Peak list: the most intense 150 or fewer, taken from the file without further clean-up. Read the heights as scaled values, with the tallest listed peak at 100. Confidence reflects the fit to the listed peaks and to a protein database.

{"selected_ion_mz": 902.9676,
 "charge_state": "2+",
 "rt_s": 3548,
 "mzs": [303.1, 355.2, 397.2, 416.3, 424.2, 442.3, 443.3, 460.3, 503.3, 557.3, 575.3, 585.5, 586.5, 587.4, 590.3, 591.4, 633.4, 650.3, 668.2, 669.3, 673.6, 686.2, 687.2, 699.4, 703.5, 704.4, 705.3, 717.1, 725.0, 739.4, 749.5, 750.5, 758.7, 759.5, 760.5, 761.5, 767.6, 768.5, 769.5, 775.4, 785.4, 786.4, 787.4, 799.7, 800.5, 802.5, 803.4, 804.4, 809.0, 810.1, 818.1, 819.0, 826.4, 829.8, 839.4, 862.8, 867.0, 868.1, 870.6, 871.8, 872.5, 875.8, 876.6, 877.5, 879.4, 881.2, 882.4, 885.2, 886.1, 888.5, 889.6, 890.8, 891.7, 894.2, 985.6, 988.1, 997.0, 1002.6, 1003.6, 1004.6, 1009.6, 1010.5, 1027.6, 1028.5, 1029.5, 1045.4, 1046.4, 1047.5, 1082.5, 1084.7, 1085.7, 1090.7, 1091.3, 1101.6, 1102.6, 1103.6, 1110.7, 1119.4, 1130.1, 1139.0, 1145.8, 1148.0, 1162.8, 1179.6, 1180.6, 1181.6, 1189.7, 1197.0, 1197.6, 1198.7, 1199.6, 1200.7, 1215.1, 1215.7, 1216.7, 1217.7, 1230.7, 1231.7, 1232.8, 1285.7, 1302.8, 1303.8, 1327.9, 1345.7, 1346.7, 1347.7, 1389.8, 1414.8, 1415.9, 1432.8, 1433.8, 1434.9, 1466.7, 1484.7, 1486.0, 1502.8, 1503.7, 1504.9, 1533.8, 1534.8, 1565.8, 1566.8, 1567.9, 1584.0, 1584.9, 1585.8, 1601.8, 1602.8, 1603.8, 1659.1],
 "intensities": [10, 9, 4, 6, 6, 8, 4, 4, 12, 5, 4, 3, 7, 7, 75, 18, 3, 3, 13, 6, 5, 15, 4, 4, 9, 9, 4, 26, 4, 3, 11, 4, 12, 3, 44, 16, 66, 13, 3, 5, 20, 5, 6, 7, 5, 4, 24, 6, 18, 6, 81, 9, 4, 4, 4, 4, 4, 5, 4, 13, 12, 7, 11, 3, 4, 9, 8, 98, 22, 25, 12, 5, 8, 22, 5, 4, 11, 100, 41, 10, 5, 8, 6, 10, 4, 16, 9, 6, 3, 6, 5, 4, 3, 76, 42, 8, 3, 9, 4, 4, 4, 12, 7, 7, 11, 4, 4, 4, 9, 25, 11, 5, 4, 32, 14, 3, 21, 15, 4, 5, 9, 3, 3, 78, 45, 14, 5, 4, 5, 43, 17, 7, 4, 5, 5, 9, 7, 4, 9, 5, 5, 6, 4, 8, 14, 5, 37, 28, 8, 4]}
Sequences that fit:
1. GITTSN[Deamidated]EVNQGISSLVGK - 98%
Modified residues: deamidation on N6
Formula: C75H129N21O30
Monoisotopic mass: 1803.9214 Da
Precursor error: -0.4 ppm
Backbone bonds with an ion: 15 of 17
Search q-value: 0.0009
Source protein: ABC-type transport system, sugar-family extracellular solute-binding protein (CD630_08730, Q18A65)
Protein positions: 212-229
Explained peaks: 303.1: y_3, 355.2: b_4-H2O, 416.3: y_4, 442.3: b_5-H2O, 460.3: b_5, 503.3: y_5, 557.3: b_6-H2O, 575.3: b_6, 590.3: y_6, 591.4: y_6 iso1, 686.2: b_7-H2O, 703.5: y_7, 704.4: b_7, 705.3: b_7 iso1, 717.1: y_14^2, 760.5: y_8, 761.5: y_8 iso1, 767.6: y_15^2, 775.4: a_8, 785.4: b_8-H2O, 803.4: b_8, 804.4: b_8 iso1, 818.1: y_16^2, 870.6: y_9-H2O, 888.5: y_9, 889.6: y_9 iso1, 894.2: parent-H2O^2, 985.6: y_10-NH3, 1002.6: y_10, 1003.6: y_10 iso1, 1028.5: b_10-NH3, 1029.5: b_10-NH3 iso1, 1045.4: b_10, 1046.4: b_10 iso1, 1101.6: y_11, 1197.6: b_12-H2O, 1198.7: b_12-NH3, 1199.6: b_12-NH3 iso1, 1215.7: b_12, 1216.7: b_12 iso1, 1230.7: y_12, 1231.7: y_12 iso1, 1285.7: b_13-NH3, 1302.8: b_13, 1303.8: b_13 iso1, 1345.7: y_13, 1346.7: y_13 iso1, 1389.8: b_14, 1414.8: y_14-H2O, 1432.8: y_14, 1433.8: y_14 iso1, 1484.7: b_15-H2O, 1502.8: b_15, 1503.7: b_15 iso1, 1533.8: y_15, 1534.8: y_15 iso1, 1601.8: b_16, 1602.8: b_16 iso1

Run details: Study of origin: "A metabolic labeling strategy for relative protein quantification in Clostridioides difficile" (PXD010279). The sample under study is from Clostridioides difficile 630. The study establishes 15N metabolic labeling for relative protein quantification in Clostridioides difficile 630Δerm. Cytosolic proteomes of cells grown in complex medium (BHI) and two minimal media (CDMM, CDCM), harvested in late exponential and early stationary phase in biological triplicates, were spiked with a 15N-labelled heavy standard and compared with label-free quantification (NSAF, LFQ). Proteins were subjected to digestion with trypsin. Mass spectrometer: LTQ Orbitrap Velos. Fragmentation method: CID. Low-resolution MS/MS; allow 0.5 m/z on fragment masses.